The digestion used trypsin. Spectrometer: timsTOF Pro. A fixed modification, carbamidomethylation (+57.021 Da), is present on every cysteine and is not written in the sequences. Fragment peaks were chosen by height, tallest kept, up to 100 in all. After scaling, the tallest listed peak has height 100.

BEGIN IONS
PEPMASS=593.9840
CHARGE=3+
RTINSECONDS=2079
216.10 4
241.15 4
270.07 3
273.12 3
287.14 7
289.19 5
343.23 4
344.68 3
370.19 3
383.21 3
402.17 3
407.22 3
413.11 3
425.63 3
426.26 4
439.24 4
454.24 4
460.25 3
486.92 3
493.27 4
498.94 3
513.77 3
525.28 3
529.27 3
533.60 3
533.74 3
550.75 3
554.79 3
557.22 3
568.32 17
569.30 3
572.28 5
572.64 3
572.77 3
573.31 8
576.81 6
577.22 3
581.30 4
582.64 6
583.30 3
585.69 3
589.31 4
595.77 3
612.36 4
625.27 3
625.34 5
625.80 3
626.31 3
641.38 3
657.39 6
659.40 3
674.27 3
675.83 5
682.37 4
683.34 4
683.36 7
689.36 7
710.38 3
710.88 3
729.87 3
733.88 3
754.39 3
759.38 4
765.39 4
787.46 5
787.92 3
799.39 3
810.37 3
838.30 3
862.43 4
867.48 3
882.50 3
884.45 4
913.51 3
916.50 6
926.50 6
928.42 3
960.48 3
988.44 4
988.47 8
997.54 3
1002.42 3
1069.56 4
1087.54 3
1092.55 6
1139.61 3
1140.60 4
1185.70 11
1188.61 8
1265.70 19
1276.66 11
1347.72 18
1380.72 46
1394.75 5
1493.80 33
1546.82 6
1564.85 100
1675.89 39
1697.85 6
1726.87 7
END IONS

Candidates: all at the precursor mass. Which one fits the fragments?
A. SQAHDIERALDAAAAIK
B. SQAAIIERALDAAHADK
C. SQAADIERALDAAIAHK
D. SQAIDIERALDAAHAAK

Choose D, SQAIDIERALDAAHAAK. Ion types: b and y; matched: 4 for A, 4 for B, 4 for C and 11 for D.

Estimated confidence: 99%
Assignments: {"289.19": "y(3)", "568.32": "y(6)", "683.36": "y(7)", "867.48": "y(9)", "576.81": "y(11)^2", "1265.70": "y(12)", "1380.72": "y(13)", "1493.80": "y(14)", "1564.85": "y(15)", "216.10": "b(2)", "287.14": "b(3)", "1546.82": "y(15)-H2O", "1675.89": "y(16)-NH3"}